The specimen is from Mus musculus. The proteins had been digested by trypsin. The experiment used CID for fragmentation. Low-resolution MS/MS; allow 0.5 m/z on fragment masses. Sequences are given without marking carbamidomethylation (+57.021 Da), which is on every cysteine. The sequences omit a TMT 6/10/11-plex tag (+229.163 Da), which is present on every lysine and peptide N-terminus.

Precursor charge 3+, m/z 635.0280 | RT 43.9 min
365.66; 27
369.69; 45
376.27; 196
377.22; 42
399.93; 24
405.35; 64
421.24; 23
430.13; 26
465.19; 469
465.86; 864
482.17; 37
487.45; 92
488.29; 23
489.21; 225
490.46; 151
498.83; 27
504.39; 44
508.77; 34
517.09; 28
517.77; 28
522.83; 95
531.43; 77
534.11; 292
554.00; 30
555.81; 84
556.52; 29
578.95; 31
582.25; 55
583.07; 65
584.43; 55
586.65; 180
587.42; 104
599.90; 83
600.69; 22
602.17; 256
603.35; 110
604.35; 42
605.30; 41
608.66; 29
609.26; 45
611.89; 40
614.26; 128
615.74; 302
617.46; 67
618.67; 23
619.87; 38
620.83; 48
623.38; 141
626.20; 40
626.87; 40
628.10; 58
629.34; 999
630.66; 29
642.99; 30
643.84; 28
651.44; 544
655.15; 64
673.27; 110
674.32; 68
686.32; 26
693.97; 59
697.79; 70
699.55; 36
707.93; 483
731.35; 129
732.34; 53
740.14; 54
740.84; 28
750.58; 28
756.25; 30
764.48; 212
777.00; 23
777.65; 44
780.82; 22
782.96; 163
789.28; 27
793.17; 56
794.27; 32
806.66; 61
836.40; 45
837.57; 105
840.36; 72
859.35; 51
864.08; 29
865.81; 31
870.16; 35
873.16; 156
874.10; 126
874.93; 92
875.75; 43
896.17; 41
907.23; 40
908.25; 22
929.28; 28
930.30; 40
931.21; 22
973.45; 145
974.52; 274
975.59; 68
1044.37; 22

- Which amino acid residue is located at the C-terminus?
  Lysine [K].

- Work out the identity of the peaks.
  629.34 -> p-H2O+++ | 651.44 -> b9++ | 707.93 -> b10++ | 602.17 -> y3+ | 489.21 -> y2+ | 764.48 -> b11++ | 376.27 -> y1+ | 586.65 -> b8++ | 731.35 -> y4+ | 603.35 -> y3+ isotope | 522.83 -> b7++ | 555.81 -> y7++ | 732.34 -> y4+ isotope | 859.35 -> y5+ | 377.22 -> y1+ isotope | 1044.37 -> b7+

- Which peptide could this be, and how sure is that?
  LYASENHQEILK
Match probability: 0.99

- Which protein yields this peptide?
  Signal peptide, CUB and EGF-like domain-containing protein 1 (Scube1, Q6NZL8), residues 957 to 968; it is shared, with other genes numbering 2.

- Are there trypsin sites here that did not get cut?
  No site was missed.

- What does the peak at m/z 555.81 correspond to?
  m/z 555.81 is labelled y7++, which refers to the last 7 residues (NHQEILK), charge 2+.

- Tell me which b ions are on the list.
  b7, b8, b9, b10 and b11.